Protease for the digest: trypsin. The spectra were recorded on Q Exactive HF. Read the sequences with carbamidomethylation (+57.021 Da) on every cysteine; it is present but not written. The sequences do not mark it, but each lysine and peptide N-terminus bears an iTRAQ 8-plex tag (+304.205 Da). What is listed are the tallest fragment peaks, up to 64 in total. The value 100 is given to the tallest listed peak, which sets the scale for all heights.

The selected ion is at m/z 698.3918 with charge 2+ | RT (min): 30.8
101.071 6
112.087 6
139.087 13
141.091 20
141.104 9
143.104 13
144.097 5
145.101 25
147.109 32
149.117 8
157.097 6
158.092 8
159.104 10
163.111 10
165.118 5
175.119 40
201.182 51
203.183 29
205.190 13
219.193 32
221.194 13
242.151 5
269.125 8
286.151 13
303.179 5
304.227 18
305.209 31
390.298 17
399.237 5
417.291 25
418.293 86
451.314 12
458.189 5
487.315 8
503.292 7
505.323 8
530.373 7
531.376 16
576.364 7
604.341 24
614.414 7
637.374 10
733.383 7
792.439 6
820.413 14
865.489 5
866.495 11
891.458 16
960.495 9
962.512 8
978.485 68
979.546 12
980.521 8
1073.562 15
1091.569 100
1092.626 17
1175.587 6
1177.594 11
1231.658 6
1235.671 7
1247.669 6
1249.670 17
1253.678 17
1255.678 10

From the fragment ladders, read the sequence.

The 2+ precursor ion, m/z 698.3918, has neutral mass 1394.769 Da.

Reading from the C-terminal end, the y series starts at water plus a proton (19.018):
y1 175.119: +156.101 = R
y2 303.179: +128.060 = Q
y4 503.292: +200.113 = a gap that fits L/I + S, or T + V (order open)
y5 604.341: +101.049 = T
y6 733.383: +129.042 = E
y7 820.413: +87.030 = S
y8 891.458: +71.045 = A
y9 978.485: +87.027 = S
Last y ion to MH+: 417.29 = L/I with the terminal +304.21

b series, reading in from the N-terminus, initial value a proton (1.007):
b1 418.293: +417.286 = L/I with the terminal +304.21
b2 505.323: +87.030 = S
b3 576.364: +71.041 = A
b5 792.439: +216.075 = a gap that fits D + T, or E + S (order open)
b7 980.521: +188.082 = a gap that fits S + T (order open)
Last b ion to whole peptide (MH+, less water): 397.24 = an unresolved gap

Between the cleavages of b 980.521 and y 503.292, by the precursor mass: 87.03 = S
Between the cleavages of b 980.521 and y 303.179, by the precursor mass: 113.08 = L/I

For the matched peptide, LSASETSLQR, the calculated mass is 1394.767 Da. The ladders do not distinguish L from I.

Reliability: 99%
Fragment matches: immonium Q = 101.071, immonium R-NH3 = 112.087, y1-NH3 = 158.092, y1 = 175.119, y2-NH3 = 286.151, y2 = 303.179, a1 = 390.298, y3-NH3 = 399.237, b1 = 418.293, b2-H2O = 487.315, y4 = 503.292, b2 = 505.323, b3 = 576.364, y5 = 604.341, y6 = 733.383, b5 = 792.439, y7 = 820.413, y8 = 891.458, b7-H2O = 962.512, y9 = 978.485, b7 = 980.521